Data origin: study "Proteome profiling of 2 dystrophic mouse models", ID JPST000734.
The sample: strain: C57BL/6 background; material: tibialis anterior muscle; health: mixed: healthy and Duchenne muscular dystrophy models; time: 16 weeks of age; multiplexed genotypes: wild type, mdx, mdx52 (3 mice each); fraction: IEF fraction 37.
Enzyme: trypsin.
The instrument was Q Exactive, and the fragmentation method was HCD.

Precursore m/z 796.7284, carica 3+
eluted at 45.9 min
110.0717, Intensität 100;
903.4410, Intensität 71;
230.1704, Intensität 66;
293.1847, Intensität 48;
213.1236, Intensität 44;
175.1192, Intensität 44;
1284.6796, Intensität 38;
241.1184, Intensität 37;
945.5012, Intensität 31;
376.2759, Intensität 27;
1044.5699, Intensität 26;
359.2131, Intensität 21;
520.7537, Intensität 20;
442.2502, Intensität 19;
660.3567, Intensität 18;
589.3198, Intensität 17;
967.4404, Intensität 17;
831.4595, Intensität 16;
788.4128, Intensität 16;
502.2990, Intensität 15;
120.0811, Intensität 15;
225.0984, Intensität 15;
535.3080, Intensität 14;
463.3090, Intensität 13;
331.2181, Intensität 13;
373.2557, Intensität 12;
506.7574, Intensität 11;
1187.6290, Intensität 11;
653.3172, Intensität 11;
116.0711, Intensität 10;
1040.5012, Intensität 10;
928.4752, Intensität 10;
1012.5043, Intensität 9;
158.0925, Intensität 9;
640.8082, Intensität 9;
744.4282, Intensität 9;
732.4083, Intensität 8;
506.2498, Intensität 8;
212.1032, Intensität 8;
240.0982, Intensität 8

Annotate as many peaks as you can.
110.07,immonium H
120.08,immonium F
158.09,y1-NH3
175.12,y1
213.12,int. PE(me)-CO
230.17,whole tag
241.12,int. PE(me)
331.22,a1
359.21,b1
373.26,y3
442.25,b2-CH4SO
502.30,y4
506.25,b2
589.32,b3-CH4SO
653.32,b3
660.36,b4-CH4SO
744.43,y6
788.41,b5-CH4SO
831.46,y7
903.44,b6-CH4SO
928.48,y8-NH3
945.50,y8
967.44,b6
1040.50,b7-CH4SO
1044.57,y9
1187.63,y10
1284.68,y11

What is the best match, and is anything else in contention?
(tmt)-EM(ox)FAQDHPE(me)VNSLEEVVR
Estimated confidence: 90%
Next best: none